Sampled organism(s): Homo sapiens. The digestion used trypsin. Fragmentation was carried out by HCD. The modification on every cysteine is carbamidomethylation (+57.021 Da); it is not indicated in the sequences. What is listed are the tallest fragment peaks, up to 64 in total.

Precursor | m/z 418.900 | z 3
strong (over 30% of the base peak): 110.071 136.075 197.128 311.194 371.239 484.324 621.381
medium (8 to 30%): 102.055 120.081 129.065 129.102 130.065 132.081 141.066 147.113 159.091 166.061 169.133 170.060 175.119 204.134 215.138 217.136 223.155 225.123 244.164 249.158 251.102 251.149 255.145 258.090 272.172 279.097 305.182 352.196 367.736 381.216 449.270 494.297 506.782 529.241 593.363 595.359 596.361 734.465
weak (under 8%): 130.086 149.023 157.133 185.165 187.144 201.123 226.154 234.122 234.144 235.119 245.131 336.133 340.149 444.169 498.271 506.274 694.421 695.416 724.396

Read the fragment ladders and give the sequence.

Converting the precursor at m/z 418.900 (3+) to neutral mass gives 1253.678 Da.

The y ions, taken from the C-terminus, build up from water plus a proton (19.018):
y1 175.119: +156.101 = R
y2 272.172: +97.053 = P
y3 371.239: +99.067 = V
y4 484.324: +113.085 = L/I
y5 621.381: +137.057 = H
y6 734.465: +113.084 = L/I
Between the last y ion and the whole peptide (MH+): 520.22 = unidentified residues

That gives <520.22>LHLVPR; these steps do not settle the rest. Any L could be I.

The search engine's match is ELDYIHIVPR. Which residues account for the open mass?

ELDY accounts for the 520.22 gap (calc. 520.217).
The whole peptide comes to 1253.677 Da, against 1253.678 measured.

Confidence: 0.99
Peak labels: y1 (175.119) | y2 (272.172) | y3 (371.239) | y4 (484.324) | y5 (621.381) | y5++ (311.194) | y6 (734.465) | y6++ (367.736) | y7++ (449.270) | y8++ (506.782) | y2-NH3 (255.145) | y8-NH3++ (498.271) | b2-H2O (225.123) | b3-H2O (340.149) | a1 (102.055) | a2 (215.138) | internal-VP-CO (169.133) | internal-VP (197.128) | internal-IH-CO (223.155) | internal-DY-CO (251.102) | internal-IH (251.149) | internal-DY (279.097) | internal-DYIH (529.241) | H immonium (110.071) | Y immonium (136.075)